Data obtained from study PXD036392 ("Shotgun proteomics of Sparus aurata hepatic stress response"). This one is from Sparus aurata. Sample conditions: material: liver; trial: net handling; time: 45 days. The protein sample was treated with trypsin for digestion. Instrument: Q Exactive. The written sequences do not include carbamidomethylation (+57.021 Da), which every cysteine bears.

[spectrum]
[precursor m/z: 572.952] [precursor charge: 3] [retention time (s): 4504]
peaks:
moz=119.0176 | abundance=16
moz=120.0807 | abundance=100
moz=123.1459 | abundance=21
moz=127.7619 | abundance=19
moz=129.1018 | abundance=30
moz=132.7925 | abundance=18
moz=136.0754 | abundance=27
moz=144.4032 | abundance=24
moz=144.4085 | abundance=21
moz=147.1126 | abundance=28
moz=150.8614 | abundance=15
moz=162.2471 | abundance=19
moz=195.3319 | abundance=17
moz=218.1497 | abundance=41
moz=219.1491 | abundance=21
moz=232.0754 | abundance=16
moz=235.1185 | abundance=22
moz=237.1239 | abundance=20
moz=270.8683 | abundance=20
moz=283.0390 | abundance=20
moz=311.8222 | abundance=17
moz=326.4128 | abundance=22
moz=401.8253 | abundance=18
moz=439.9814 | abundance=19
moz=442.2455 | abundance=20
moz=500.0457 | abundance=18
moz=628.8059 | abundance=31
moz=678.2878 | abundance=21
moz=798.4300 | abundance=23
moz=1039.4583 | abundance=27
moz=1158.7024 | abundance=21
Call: VDFVAGLHTVCGAGDAK
Match probability: 90%
Lower-ranked matches: none close
Modified residues: only the fixed ones | Chemical formula: C74H117N21O24S | Matched intensity: 33% | Bond coverage: 4 of 16 | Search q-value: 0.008 | Protein match: Homogentisate 1,2-dioxygenase (HGD, A0A671WHY1) | Organism: Sparus aurata | Observed mass: 1715.834 Da
Explained peaks:
120.0807 F immonium
129.1018 y1-H2O
147.1126 y1
218.1497 y2
628.8059 b12^2+
678.2878 y7